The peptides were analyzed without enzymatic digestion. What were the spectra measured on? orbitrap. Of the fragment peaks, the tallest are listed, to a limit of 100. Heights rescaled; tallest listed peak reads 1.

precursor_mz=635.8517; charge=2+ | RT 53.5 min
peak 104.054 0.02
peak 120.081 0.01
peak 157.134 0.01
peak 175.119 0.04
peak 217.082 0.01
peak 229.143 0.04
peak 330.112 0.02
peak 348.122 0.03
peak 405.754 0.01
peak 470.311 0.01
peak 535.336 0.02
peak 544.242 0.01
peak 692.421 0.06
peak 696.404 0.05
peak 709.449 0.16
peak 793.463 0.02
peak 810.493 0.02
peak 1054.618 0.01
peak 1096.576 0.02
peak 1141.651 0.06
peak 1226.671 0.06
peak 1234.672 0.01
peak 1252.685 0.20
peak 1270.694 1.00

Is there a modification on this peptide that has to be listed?
No, there is none to report.

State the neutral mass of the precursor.
It comes to 1269.689 Da, via (m/z − 1.00728) × 2.

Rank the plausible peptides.
#1 ESMLTPPIARR (high)

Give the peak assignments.
104.054: imm(M), 175.119: y1+, 217.082: b2+, 330.112: b3-H2O+, 348.122: b3+, 405.754: y7++, 535.336: int. PPIAR, 544.242: b5-H2O+, 692.421: y6-NH3+, 709.449: y6+, 793.463: y7-NH3+, 810.493: y7+, 1054.618: y9+, 1096.576: b10+, 1141.651: y10+, 1270.694: parent+